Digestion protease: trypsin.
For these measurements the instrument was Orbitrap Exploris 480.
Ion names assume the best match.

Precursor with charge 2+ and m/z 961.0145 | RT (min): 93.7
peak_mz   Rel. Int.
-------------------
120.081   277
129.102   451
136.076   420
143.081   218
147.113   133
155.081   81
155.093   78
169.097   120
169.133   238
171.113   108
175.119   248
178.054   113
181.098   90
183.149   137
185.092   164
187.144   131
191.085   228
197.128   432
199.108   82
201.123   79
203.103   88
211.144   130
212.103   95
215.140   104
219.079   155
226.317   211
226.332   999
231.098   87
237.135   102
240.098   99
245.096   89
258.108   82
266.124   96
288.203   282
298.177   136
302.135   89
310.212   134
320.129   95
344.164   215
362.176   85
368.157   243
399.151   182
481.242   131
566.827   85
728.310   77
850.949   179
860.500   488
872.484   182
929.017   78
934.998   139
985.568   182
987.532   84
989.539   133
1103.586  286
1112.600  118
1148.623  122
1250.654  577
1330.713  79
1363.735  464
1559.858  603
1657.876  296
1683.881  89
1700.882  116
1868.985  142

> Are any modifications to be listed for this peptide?
Yes. The peptide carries the following: oxidation on M3.

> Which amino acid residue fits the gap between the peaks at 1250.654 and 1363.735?
The observed gap, 113.081, agrees with the residue mass of leucine or isoleucine (L/I), 113.084.

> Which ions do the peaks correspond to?
175.119 y1, 860.500 y7, 989.539 y8, 1103.586 y9, 1250.654 y10, 1363.735 y11, 1559.858 y13, 215.140 b2, 362.176 b3, 197.128 b2-H2O, 298.177 b3-CH4SO, 344.164 b3-H2O, 187.144 a2, 929.017 p-CH4SO^2, 310.212 int(PVI), 120.081 immonium F

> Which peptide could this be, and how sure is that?
#1 ITM(ox)PVIFNEPLSFLQR (98%)

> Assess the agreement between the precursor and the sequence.
Theoretical m/z = 961.0162, thus error = -1.8 ppm.

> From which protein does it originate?
Oxysterol-binding protein-related protein 1 (Osbpl1a, Q8K4M9), residues 564 to 579.